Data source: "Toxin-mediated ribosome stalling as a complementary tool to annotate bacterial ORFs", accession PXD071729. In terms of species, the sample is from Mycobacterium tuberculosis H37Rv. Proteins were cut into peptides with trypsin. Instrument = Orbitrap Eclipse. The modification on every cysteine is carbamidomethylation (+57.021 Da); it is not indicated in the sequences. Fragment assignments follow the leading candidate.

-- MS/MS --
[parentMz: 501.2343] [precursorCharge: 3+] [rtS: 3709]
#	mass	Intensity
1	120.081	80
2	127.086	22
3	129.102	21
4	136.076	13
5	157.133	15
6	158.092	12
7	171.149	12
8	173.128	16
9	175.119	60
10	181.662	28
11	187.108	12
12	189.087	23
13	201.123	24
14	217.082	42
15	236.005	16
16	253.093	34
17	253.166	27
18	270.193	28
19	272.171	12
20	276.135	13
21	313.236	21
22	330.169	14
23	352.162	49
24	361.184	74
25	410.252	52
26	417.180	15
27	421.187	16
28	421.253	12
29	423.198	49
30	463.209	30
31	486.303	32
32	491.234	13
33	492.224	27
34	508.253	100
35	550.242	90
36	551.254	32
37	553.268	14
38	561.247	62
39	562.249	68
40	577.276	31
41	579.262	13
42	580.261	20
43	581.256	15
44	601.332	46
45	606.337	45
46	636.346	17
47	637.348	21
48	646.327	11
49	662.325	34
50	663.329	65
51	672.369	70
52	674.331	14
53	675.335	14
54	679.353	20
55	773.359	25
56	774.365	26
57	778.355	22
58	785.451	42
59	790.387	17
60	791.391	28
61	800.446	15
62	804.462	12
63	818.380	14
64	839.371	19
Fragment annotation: imm F = 120.08; y1-NH3+ = 158.09; y1+ = 175.12; b2+ = 253.09; b3+ = 352.16; int(PGFD) = 417.18; b4+ = 423.20; y3+ = 463.21; y4+ = 550.24; b6+ = 577.28; y5+ = 663.33; y6+ = 778.36; b8+ = 839.37
Possible identities:
#1 DHVAPGFDLSQCR | secure, 99%
Modified residues: only the fixed ones; Chemical formula: C63H96N20O21S; Theoretical neutral mass: 1500.6780 Da; Mass error: +2.1 ppm; Share of listed intensity explained: 29%; Source protein: Uncharacterized protein Rv2575 (Rv2575, P9WL85); Taxon: Mycobacterium tuberculosis; Precursor neutral mass: 1500.681 Da; Residues whose order the peaks leave open: D1-H2, P5-G6, Q11-C12
Likely interfering peptide: SELADLTPR, 2+, precursor 501.27. Ions: b2+ = 217.08; y2+ = 272.17; b3+ = 330.17; y4+ = 486.30; y5+ = 601.33; y6+ = 672.37; y7+ = 785.45